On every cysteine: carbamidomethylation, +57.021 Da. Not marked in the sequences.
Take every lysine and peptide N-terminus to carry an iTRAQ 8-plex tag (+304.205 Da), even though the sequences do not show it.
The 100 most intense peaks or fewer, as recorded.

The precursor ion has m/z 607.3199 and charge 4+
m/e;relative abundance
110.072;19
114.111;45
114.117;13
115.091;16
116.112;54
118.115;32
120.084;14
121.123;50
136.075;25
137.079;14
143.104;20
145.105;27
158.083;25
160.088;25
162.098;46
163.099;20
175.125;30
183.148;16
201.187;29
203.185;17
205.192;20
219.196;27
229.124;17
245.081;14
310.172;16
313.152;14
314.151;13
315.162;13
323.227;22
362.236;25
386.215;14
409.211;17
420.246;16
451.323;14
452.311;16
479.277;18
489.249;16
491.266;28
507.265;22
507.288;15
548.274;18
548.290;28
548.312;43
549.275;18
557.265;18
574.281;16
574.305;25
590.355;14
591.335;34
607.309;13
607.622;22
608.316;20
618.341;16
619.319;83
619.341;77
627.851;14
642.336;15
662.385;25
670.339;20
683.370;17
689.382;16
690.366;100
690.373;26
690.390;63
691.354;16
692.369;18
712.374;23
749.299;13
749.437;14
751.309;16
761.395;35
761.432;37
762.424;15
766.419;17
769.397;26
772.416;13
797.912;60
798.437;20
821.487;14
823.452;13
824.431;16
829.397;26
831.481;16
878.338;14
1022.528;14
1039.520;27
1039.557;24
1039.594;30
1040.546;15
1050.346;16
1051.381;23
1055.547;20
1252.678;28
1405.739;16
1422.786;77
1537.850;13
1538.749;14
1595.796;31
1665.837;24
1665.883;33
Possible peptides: {"GEGAAAAGDGLGRPLGPTPSQSR": "99%"}
Theoretical neutral mass: 2425.2617 Da; Precursor mass error: -4.6 ppm; Matched intensity: 30%; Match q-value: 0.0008; From protein: Solute carrier family 12 member 2 (SLC12A2, A0ABI7YV03); Residues: 58-80; Residues whose order the peaks leave open: E2-G3, G10-L11, G12-R13, P14-T18, P19-R23
Peaks accounted for: y5+ (574.305) | y10+ (1039.557) | y12+ (1252.678) | y14+ (1422.786) | y15++ (769.397) | y16++ (797.912) | y17+ (1665.883) | b1+ (362.236) | b3+ (548.290) | b4+ (619.341) | b5+ (690.373) | b6+ (761.395) | y5-NH3+ (557.265) | y10-NH3+ (1022.528) | y12-NH3++ (618.341) | y14-NH3+ (1405.739) | y17-H2O++ (824.431) | a5+ (662.385) | PSQ internal (313.152) | reporter ion (114.111) | reporter ion (114.117) | reporter ion (116.112) | reporter ion (118.115)

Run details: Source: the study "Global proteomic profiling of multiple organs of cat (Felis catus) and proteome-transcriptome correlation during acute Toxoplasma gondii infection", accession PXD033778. The sample derives from Felis catus. Sample conditions: time: 7 days post-infection. Proteins were subjected to digestion with trypsin. Mass spectrometer: TripleTOF 5600.